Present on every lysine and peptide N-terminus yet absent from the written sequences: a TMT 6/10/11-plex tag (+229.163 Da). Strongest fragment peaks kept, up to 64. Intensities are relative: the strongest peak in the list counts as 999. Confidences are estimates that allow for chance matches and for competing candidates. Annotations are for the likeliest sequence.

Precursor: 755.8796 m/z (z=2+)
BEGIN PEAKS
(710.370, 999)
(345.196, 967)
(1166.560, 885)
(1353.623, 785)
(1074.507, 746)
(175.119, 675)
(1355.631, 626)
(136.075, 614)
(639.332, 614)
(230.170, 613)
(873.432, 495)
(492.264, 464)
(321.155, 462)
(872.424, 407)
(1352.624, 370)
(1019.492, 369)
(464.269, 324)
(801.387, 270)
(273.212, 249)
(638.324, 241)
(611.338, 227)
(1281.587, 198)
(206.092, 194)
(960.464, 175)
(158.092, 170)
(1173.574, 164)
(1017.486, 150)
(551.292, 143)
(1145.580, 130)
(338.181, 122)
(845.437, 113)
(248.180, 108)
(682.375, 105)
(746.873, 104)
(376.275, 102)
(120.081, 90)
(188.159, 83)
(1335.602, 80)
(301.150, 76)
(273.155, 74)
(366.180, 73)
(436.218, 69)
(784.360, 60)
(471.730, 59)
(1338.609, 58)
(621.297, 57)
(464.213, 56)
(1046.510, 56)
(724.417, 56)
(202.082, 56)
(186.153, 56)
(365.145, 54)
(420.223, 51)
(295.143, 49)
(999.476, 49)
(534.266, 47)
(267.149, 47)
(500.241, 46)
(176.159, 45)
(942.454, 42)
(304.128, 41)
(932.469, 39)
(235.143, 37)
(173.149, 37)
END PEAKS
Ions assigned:
imm. F: 120.081
imm. Y: 136.075
y1-NH3: 158.092
y1: 175.119
SGG internal: 202.082
whole tag: 230.170
FF-CO internal: 267.149
FF internal: 295.143
SGGV internal: 301.150
y2-NH3: 321.155
y2: 338.181
b1: 345.196
YSGG internal: 365.145
FFA internal: 366.180
y3-NH3: 420.223
a2: 464.269
b2: 492.264
y5-NH3: 534.266
y5: 551.292
a3: 611.338
y6-NH3: 621.297
y6: 638.324
b3: 639.332
a4: 682.375
b4: 710.370
precursor-H2O++: 746.873
y7-NH3: 784.360
y7: 801.387
a5: 845.437
y8: 872.424
b5: 873.432
a6: 932.469
b6-H2O: 942.454
b6: 960.464
b7-H2O: 999.476
b7: 1017.486
y9: 1019.492
a8: 1046.510
b8: 1074.507
a9: 1145.580
y10: 1166.560
b9: 1173.574
Likeliest peptide: DFFAYSGGVYR, 0.99
Elemental formula: C69[13C]4H100N15[15N]O19; Theoretical neutral mass: 1509.7455 Da; Mass error: -0.6 ppm; Share of listed intensity explained: 77%; Protein: RE01730p (Swim, Q7JWQ7); Position in protein: 344-354; Organism: Drosophila melanogaster

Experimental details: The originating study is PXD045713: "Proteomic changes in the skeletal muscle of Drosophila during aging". Sampled organism(s): Drosophila melanogaster. Experimental condition: run type: fraction series; strain: w1118; material: thorax (skeletal muscle), male; mixed conditions: age 1 week and 8 weeks; fraction: 3. Digestion of the proteins employed trypsin. Tandem mass spectra were obtained on Orbitrap Fusion by means of HCD fragmentation.